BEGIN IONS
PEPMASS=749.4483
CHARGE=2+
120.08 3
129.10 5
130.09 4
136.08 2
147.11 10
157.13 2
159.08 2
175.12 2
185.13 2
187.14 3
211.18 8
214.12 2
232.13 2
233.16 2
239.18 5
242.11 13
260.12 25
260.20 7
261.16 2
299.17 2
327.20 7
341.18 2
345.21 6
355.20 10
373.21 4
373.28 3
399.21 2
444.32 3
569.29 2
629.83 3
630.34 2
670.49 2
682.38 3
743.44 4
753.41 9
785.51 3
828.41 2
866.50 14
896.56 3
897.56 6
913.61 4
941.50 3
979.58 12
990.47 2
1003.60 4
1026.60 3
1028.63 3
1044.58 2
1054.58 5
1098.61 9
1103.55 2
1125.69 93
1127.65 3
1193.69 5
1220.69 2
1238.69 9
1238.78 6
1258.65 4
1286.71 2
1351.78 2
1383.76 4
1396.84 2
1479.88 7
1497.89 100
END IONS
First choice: TGTIPDKDILALIK, probability 0.99
Modified residues: none
Molecular formula: C68H120N16O21
Share of listed intensity explained: 71%
Measured neutral mass: 1496.882 Da
Order not shown by the fragments: none
Explained peaks: 1497.89 [parent], 1125.69 [y10], 260.12 [b3], 242.11 [b3-H2O], 147.11 [y1], 355.20 [b4-H2O], 1238.69 [b12], 260.20 [y2], 1238.78 [y11], 345.21 [a4], 1054.58 [b10], 129.10 [y1-H2O], 373.21 [b4], 913.61 [y8], 130.09 [y1-NH3], 1028.63 [y9], 682.38 [int PDKDIL], 941.50 [b9], 373.28 [y3], 785.51 [y7], 444.32 [y4], 1396.84 [y13], 1351.78 [b13], 670.49 [y6], 159.08 [b2], 232.13 [a3], 157.13 [int LA-CO], 341.18 [int PDK], 1220.69 [b12-H2O], 828.41 [b8], 185.13 [int LA], 569.29 [int PDKDI]

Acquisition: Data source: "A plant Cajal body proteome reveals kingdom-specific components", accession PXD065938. Material from Nicotiana benthamiana was analysed. Recorded for this sample: material: leaf nuclear fractions and isolated Cajal bodies; extract: fluorescence-activated sorted nuclei and particles, crosslink reversed; method: label-free, Orbitrap Exploris 480, top20 HCD; pooled peak list. Protein cleavage by trypsin. Note that fragments of known charge are reported as if singly charged.